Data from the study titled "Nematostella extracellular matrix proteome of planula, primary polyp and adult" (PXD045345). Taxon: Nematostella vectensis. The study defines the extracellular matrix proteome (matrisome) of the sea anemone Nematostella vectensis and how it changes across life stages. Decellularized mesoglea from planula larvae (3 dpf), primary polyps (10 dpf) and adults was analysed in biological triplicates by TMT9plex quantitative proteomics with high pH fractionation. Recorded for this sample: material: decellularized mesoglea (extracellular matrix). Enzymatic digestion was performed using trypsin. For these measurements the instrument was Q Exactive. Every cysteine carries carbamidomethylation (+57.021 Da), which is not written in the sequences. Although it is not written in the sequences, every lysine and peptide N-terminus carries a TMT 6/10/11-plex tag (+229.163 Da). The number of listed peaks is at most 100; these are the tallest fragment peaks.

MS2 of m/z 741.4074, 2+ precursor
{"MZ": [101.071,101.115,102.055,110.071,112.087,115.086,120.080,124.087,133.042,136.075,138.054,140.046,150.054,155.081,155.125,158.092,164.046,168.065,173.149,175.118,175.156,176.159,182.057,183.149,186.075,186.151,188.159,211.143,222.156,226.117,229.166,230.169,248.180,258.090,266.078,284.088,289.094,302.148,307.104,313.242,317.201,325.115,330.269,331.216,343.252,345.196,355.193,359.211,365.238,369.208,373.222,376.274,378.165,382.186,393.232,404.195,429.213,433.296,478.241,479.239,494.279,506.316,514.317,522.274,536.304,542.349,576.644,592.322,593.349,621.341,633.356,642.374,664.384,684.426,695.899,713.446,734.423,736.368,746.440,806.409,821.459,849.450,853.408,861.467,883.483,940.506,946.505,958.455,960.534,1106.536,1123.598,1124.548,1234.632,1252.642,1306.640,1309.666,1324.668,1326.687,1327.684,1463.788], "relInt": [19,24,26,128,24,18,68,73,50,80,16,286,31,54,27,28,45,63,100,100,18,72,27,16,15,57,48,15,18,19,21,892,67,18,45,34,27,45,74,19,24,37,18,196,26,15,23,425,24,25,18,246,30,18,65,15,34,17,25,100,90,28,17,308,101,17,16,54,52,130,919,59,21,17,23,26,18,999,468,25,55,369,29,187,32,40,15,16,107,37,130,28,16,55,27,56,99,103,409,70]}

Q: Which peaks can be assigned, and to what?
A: 376.27 y1 +K; 536.30 y2 +C; 633.36 y3 +P; 746.44 y4 +L; 861.47 y5 +D; 960.53 y6 +V; 1123.60 y7 +Y; 359.21 b1 +E; 522.27 b2 +Y; 621.34 b3 +V; 736.37 b4 +D; 849.45 b5 +L; 946.51 b6 +P; 1106.54 b7 +C; 331.22 a1; 494.28 a2; 593.35 a3; 821.46 a5; 183.15 int LP-CO; 211.14 int LP; 258.09 int PC; 378.17 int YVD; 102.06 immonium E; 133.04 immonium C(cam); 136.08 immonium Y; 230.17 tag ion

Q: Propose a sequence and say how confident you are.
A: {"EYVDLPCK": "99%"}

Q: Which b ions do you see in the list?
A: b1, b2, b3, b4, b5, b6 and b7.

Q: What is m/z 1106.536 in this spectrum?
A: m/z 1106.536, ion b7, the first 7 residues (EYVDLPC), charge 1+.

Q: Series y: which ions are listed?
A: y1, y2, y3, y4, y5, y6 and y7.